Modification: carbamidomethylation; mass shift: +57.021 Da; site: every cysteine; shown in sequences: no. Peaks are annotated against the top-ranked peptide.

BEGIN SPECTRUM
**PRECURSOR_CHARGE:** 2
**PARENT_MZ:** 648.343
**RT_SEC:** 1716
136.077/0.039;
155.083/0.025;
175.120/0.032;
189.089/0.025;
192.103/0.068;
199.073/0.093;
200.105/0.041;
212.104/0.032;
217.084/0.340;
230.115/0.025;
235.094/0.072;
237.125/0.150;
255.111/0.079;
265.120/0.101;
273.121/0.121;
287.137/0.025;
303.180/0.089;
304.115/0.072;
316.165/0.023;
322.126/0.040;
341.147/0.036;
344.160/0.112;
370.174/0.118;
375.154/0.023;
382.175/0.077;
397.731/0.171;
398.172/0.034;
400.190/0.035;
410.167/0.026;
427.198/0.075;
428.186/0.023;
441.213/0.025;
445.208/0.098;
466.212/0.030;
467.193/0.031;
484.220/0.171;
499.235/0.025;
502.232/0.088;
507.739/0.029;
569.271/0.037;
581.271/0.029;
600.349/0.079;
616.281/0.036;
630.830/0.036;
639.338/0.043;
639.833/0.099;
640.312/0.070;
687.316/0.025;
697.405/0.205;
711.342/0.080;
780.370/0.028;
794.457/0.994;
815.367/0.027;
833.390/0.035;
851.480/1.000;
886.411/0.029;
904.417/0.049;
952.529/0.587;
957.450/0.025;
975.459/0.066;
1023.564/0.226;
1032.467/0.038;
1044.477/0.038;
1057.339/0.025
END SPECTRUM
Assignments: 175.120 y1+, 303.180 y3+, 600.349 y6+, 697.405 y7+, 794.457 y8+, 397.731 y8++, 851.480 y9+, 952.529 y10+, 1023.564 y11+, 273.121 b3+, 344.160 b4+, 445.208 b5+, 502.232 b6+, 255.111 b3-H2O+, 427.198 b5-H2O+, 484.220 b6-H2O+, 581.271 b7-H2O+, 316.165 a4+, 639.338 parent-H2O++, 639.833 parent-NH3++, 155.083 int. GP, 200.105 int. QA, 212.104 int. ATG-H2O, 230.115 int. ATG, 287.137 int. SQA
Rank 1: GSQATGPPPTVGAR [near certain]
Mods: none; Formula: C54H90N18O19; Bonds covered: 8 of 13; Protein match: Zinc finger protein 213 (ZNF213, O14771); Location: 148-161; Protein's organism: Homo sapiens; Precursor neutral mass: 1294.671 Da

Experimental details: Organism(s): Homo sapiens. Protease: trypsin. The fragmentation method was HCD.